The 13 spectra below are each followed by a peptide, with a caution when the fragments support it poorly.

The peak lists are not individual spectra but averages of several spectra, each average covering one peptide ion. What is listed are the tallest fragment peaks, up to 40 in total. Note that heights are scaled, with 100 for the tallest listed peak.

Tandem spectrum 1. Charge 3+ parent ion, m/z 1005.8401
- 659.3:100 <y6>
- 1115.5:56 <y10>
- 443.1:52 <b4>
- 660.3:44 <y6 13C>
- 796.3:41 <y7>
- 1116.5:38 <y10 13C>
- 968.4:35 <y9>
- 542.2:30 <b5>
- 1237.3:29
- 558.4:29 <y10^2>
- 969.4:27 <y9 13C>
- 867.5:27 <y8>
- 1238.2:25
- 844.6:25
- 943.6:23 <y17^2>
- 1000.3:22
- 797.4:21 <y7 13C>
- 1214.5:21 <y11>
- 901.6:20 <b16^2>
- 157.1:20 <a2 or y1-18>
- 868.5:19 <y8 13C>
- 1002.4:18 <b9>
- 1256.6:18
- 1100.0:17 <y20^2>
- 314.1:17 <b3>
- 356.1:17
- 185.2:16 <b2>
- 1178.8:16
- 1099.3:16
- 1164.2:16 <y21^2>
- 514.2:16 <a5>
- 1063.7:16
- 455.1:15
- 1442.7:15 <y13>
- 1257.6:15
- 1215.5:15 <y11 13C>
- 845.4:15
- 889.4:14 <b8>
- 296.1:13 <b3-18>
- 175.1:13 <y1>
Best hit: SPEEVFEALKN(deam)QTVDLVFTAHPTQSAR (prob. 0.60) or SPEEVFEALKNQ(deam)TVDLVFTAHPTQSAR (prob. 0.40)
The site of the modification is ambiguous.

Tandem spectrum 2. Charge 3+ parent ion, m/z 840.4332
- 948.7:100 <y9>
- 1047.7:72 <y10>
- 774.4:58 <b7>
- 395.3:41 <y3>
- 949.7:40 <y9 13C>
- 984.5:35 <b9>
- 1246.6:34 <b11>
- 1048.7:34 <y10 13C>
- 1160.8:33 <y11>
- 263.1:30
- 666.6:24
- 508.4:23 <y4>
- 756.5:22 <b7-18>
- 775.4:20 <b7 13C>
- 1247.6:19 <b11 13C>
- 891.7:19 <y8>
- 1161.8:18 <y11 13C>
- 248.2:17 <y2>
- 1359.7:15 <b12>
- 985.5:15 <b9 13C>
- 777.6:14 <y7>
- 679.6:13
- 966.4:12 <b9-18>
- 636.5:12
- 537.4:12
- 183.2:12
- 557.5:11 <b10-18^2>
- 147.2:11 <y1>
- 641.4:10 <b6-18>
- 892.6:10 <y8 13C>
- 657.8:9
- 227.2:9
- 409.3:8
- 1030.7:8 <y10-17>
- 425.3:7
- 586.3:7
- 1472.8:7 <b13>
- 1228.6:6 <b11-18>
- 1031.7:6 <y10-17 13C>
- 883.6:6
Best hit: TGN(deam)HTFDPLM(ox)DLLVGNVGLIFTK (prob. 0.99)
Chemical formula: C114H179N27O35S
Matched intensity: 83%
Stretches of unproven order: T1-D7, P8-L9, M10-D11, V17-L19

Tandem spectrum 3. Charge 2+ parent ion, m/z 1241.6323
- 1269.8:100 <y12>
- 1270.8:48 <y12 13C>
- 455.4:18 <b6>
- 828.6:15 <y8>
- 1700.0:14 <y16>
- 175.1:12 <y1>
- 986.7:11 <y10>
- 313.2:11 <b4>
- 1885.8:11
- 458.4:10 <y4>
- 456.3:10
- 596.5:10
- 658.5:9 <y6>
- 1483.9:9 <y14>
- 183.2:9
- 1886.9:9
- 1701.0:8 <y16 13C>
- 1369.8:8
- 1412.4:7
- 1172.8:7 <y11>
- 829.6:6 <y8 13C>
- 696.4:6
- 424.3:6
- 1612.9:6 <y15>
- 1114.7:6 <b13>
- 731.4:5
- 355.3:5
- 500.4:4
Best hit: VAAAAAAAGESEDVPWSAGLAEVLAR (prob. 0.99)
Chemical formula: C108H172N30O37
Matched intensity: 76%
Stretches of unproven order: V1-A4, A7-E10, S17-A18, G19-L20, A21-E22, V23-A25

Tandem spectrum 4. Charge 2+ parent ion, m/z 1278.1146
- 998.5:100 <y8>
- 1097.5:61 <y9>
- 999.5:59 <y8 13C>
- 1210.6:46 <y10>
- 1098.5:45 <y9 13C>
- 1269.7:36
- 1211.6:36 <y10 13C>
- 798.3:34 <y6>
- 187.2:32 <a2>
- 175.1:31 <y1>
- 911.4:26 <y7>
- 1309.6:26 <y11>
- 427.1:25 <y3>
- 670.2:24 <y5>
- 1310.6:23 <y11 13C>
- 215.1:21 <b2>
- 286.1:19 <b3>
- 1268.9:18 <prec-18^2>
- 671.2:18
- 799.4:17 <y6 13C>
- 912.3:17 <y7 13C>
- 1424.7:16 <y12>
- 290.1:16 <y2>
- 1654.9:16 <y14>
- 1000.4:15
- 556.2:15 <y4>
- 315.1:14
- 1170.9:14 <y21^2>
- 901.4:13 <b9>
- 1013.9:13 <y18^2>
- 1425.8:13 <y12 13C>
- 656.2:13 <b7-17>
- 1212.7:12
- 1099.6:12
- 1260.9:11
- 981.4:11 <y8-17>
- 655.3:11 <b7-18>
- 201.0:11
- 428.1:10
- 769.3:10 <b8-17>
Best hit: TLAENSGLDTQ(deam)DVIVSLQNEHDR (prob. 0.55) or TLAENSGLDTQDVIVSLQN(deam)EHDR (prob. 0.30) or TLAENSGLDTQDVIVSLQ(deam)NEHDR (prob. 0.10)
The site of the modification is ambiguous.

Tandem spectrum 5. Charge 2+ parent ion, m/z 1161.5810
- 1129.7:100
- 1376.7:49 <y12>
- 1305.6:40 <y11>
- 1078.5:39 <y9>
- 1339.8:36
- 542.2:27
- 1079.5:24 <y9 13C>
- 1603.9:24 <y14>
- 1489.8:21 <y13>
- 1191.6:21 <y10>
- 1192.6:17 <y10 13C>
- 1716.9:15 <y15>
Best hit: SFSHM(ox)LNLANLAEEVQIAYR (prob. 0.90)
Chemical formula: C102H160N28O32S
Matched intensity: 61%
Stretches of unproven order: S1-M5, A12-R20

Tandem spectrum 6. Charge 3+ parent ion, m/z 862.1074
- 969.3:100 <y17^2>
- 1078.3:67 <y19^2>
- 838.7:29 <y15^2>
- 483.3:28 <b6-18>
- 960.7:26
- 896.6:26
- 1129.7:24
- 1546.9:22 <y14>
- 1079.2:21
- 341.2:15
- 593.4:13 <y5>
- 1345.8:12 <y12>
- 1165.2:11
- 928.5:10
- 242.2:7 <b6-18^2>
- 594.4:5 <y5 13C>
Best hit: SGLATAFFNESNTTLARPLSDLMK (prob. 0.90)
Chemical formula: C113H182N30O37S
Matched intensity: 68%
Stretches of unproven order: S1-T5, A6-F7, F8-N9, S11-N12, T13-L19, S20-K24

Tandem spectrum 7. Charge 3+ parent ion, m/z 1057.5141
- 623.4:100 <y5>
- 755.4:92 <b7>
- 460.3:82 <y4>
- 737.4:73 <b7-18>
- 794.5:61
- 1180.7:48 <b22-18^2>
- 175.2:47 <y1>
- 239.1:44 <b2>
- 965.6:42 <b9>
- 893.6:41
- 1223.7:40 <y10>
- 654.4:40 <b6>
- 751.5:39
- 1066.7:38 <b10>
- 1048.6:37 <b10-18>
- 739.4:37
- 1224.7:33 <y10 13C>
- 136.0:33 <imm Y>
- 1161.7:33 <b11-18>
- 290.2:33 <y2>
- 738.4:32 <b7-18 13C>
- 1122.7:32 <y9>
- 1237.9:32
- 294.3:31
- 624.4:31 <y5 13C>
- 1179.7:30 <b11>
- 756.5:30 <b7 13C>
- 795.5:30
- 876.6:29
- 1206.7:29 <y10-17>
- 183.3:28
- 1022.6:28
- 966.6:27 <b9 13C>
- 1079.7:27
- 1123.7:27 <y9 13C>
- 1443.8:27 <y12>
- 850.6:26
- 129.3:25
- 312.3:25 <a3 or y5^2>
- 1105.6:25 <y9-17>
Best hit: THTQDATPLTLGQEFSGYTTQ(deam)VK(ac)YGIDR (prob. 0.90)
Chemical formula: C139H212N36O49
Matched intensity: 72%
Stretches of unproven order: T1-H2, T3-A6, P8-L9, G12-S16, G17-Y18, T20-K23, G25-I26

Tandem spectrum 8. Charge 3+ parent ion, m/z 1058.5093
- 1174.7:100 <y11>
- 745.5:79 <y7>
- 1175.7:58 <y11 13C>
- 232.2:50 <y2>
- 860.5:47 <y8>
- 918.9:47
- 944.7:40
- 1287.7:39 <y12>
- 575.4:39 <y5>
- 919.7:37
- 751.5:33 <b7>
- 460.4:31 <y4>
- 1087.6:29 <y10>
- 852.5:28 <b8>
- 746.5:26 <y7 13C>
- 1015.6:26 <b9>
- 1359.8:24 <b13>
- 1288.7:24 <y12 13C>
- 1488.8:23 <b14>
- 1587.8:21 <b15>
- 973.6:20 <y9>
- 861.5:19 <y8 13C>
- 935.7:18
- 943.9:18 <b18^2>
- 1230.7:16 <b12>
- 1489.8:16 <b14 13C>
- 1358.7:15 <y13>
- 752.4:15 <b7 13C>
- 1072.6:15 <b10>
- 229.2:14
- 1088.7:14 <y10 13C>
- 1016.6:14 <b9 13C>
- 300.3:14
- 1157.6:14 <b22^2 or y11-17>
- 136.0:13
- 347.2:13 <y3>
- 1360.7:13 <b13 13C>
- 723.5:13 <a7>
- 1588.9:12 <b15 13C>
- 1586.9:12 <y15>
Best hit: SRGFGFVTYGSAEEVNNAISNLDGIDLDGR (prob. 0.99)
Chemical formula: C136H209N39O49
Matched intensity: 83%
Stretches of unproven order: S1-V7, S11-A12, G24-I25, G29-R30

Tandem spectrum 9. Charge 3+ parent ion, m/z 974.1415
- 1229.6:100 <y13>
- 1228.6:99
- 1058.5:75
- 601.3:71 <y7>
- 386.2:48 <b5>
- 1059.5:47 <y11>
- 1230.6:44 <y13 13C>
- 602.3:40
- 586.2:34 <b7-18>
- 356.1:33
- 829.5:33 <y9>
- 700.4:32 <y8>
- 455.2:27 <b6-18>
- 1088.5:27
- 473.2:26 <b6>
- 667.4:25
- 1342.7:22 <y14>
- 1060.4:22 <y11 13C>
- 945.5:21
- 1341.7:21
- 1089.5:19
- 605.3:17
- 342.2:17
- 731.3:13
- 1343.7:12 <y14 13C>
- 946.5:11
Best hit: SGAAVSMPGMM(ox)DTVLNLGLN(deam)DEVAAGLAAK (prob. 0.40) or SGAAVSM(ox)PGMMDTVLN(deam)LGLNDEVAAGLAAK (prob. 0.15) or SGAAVSMPGM(ox)MDTVLN(deam)LGLNDEVAAGLAAK (prob. 0.15) or SGAAVSMPGMM(ox)DTVLN(deam)LGLNDEVAAGLAAK (prob. 0.15)
The site of the modification is ambiguous.

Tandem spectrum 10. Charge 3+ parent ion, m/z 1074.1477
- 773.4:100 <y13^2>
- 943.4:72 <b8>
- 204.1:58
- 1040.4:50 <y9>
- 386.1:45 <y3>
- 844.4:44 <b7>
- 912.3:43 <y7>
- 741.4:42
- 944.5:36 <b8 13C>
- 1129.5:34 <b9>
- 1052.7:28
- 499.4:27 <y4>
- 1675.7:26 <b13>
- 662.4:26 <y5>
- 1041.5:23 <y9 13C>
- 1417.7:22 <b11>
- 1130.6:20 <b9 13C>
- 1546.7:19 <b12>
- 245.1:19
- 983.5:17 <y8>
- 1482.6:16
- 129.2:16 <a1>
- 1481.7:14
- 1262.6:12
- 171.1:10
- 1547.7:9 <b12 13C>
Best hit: RYPNAEIVWC(cam)QEEPM(ox)NM(ox)GAYSYINPR (prob. 0.90)
Chemical formula: C140H206N38O44S3
Matched intensity: 76%
Stretches of unproven order: R1-I7, C10-Q11, P14-M17, Y20-S21, N24-R26

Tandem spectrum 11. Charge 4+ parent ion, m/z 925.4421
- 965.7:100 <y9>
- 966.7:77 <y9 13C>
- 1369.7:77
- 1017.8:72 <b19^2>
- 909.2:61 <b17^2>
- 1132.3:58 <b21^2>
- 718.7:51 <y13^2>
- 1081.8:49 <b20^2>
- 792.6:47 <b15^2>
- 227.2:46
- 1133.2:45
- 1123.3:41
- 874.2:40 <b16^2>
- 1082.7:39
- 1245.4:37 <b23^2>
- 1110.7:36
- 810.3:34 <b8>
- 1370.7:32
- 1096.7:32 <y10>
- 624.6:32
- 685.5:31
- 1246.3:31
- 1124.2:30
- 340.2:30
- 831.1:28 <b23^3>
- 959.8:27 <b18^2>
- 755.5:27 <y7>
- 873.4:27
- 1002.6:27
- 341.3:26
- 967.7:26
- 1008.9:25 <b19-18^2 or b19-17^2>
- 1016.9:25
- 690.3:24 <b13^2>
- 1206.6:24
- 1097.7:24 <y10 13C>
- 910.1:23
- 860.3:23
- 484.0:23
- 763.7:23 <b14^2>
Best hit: RPEEIGAGDQ(deam)GHMFGYATDETPELMPLSHVLATK (prob. 0.90)
Chemical formula: C161H248N42O54S2
Matched intensity: 55%
Stretches of unproven order: R1-G8, D9-M13, P22-E23, P26-L27, S28-K34

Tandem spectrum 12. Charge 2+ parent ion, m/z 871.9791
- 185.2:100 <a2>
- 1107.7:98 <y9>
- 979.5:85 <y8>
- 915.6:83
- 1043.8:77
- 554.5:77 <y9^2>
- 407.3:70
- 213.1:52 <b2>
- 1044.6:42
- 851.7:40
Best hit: VIPGPGDKPM(ox)IVVNYK (prob. 0.60) or none of these (prob. 0.40)

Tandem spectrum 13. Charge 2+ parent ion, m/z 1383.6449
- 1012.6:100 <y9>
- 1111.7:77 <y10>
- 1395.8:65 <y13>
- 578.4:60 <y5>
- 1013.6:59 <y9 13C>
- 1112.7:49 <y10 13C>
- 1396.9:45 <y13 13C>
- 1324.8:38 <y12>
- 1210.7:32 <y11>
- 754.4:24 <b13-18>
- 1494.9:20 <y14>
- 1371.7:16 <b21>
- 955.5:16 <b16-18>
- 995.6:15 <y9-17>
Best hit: SGGGGGGGGGGGGGGSGGANVANVVTDAFFNGIK (prob. 0.60) or none of these (prob. 0.40)

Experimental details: The sample originates from Zea mays. The spectra were recorded with HCD fragmentation. MS2 resolution: low (0.5 m/z tolerance).